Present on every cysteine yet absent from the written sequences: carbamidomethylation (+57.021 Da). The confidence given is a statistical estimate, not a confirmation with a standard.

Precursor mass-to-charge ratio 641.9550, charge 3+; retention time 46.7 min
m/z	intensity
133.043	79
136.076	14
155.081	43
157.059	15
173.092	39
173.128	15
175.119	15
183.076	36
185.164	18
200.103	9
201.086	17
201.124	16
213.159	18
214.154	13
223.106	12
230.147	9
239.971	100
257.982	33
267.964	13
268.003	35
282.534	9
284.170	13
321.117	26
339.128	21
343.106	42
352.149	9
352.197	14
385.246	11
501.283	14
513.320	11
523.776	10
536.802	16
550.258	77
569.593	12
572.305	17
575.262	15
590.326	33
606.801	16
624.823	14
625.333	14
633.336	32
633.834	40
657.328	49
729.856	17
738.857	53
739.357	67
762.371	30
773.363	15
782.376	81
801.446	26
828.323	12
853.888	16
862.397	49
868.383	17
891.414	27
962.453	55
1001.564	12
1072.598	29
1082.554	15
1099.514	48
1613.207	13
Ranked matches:
  EACSYTIHAEGDERGTK (99%)
Modifications: only the fixed ones; Formula: C78H122N24O31S; Theoretical neutral mass: 1922.8429 Da; Bond coverage: 10 of 16; Protein: Malonate--CoA ligase ACSF3, mitochondrial (ACSF3, Q4G176); Residues: 397-413; Species: Homo sapiens; Observed mass: 1922.843 Da; Order taken from the database: E1-A2, G11-D12, E13-K17
Peaks accounted for: imm(C(cam)) 133.04, imm(Y) 136.08, a2 173.09, b2-H2O 183.08, b2 201.09, y2-H2O 230.15, b3-H2O 343.11, internal SYT 352.15, internal TIH 352.20, y10 2+ 550.26, y5-H2O 572.31, y15 3+ 575.26, y5 590.33, y11 2+ 606.80, y12 2+ 657.33, y13-H2O 2+ 729.86, y13 2+ 738.86, y13 2+ iso1 739.36, y7 762.37, y14-H2O 2+ 773.36, y14 2+ 782.38, y15-NH3 2+ 853.89, y15 2+ 862.40, y8 891.41, y9 962.45, y10 1099.51

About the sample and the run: Species listed for the study: Homo sapiens and Mus musculus. The protease here was trypsin. Data acquired on Q Exactive.